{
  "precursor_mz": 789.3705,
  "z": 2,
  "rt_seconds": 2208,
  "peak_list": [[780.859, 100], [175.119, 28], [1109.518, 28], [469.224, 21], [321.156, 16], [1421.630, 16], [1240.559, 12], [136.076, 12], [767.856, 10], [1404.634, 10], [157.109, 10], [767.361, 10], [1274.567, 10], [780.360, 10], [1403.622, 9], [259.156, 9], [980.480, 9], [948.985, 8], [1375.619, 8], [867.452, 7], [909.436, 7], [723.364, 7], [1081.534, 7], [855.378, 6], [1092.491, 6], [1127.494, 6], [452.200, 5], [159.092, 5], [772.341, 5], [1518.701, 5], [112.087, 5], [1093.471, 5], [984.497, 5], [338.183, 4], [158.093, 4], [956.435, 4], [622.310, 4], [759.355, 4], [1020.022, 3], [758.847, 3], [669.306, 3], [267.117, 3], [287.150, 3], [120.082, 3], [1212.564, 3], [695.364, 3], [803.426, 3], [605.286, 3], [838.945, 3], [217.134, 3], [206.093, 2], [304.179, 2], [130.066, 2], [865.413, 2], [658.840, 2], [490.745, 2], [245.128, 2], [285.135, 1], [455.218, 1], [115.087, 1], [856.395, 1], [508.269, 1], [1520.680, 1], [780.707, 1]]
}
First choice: RFFGNTWAEMYR 99%
PTMs: none
Theoretical neutral mass: 1576.7245 Da
Mass error: +1.2 ppm
Explained intensity: 78%
Bond coverage: 11 of 11
Measured neutral mass: 1576.726 Da
Residues the ladder does not order: none
Peak labels:
y1: 175.119
y2: 338.183
y3: 469.224
y5: 669.306
y6: 855.378
y7: 956.435
y9: 1127.494
y10: 1274.567
y11: 1421.630
b2: 304.179
b4: 508.269
b5: 622.310
b6: 723.364
b7: 909.436
b7(2+): 455.218
b8: 980.480
b8(2+): 490.745
b9: 1109.518
b10: 1240.559
b11: 1403.622
y1-18: 157.109
y1-17: 158.093
y2-17: 321.156
y3-17: 452.200
b2-17: 287.150
b5-17: 605.286
b9-17: 1092.491
a6: 695.364
a10: 1212.564
a11: 1375.619
prec-18(2+): 780.360
prec-17(2+): 780.859
R-17 immonium: 112.087
F immonium: 120.082
Y immonium: 136.076
W immonium: 159.092
b11 13C: 1404.634

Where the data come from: Origin (species): Homo sapiens. Fragmentation used: HCD.